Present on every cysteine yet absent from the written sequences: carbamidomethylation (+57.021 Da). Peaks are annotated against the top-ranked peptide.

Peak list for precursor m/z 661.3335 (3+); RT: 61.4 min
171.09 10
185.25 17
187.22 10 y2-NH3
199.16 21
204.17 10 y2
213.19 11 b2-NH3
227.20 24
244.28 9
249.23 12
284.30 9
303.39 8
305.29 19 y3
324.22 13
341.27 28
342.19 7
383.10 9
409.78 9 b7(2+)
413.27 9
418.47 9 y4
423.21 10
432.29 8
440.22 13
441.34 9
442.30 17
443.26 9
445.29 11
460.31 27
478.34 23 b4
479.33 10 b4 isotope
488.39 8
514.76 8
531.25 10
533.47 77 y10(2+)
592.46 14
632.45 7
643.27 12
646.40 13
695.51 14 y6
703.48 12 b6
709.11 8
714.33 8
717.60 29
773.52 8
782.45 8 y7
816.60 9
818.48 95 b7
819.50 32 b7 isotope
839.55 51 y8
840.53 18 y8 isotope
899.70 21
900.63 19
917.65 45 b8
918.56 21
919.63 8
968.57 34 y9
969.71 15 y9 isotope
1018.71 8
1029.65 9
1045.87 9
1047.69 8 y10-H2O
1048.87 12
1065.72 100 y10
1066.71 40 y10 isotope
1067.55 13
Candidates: {"KTFTPQDVPEGSYNLTGK": "firm"}
Calculated monoisotopic mass: 1980.9793 Da
Bonds covered: 11 of 17
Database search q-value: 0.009
Measured neutral mass: 1980.979 Da
Termini: one end was not made by the enzyme
Order not fixed by the main ion series: K1-T4, P5-Q6, Y13-N14, G17-K18

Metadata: The peptides come from proteins digested with trypsin. MS2 fragmentation method: HCD. Fragment m/z values are accurate only to about 0.5.